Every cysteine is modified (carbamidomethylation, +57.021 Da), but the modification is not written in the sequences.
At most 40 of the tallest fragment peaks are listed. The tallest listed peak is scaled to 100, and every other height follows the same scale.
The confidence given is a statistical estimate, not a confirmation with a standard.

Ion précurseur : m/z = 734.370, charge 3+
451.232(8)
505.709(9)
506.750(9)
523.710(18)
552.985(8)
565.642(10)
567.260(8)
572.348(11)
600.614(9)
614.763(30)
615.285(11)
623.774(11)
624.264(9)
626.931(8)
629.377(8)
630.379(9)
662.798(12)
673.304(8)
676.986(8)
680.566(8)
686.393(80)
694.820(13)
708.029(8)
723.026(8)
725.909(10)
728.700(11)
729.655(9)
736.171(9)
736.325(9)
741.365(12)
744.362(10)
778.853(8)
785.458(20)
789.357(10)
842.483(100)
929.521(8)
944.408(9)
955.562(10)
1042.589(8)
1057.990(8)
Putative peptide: MEINHFNCLSIGVGGQGVIR (90%)
Modifications: only the fixed ones; Chemical formula: C94H153N29O28S2; Monoisotopic mass: 2200.0881 Da; Backbone bonds with an ion: 8 of 19; Organism: Candidatus Lokiarchaeum; Order not fixed by the main ion series: M1-C8, Q16-R20
Peak labels: b8 2+ at 523.710, y5 at 572.348, b10-H2O 2+ at 614.763, b10 2+ at 623.774, y6 at 629.377, y7 at 686.393, precursor-NH3 3+ at 728.700, y8 at 785.458, y9 at 842.483, y10 at 955.562, y11 at 1042.589

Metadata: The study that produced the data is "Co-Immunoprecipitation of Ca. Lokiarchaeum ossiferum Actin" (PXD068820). Derived from Candidatus Lokiarchaeum ossiferum. The protein sample was treated with trypsin for digestion. Measured on timsTOF HT.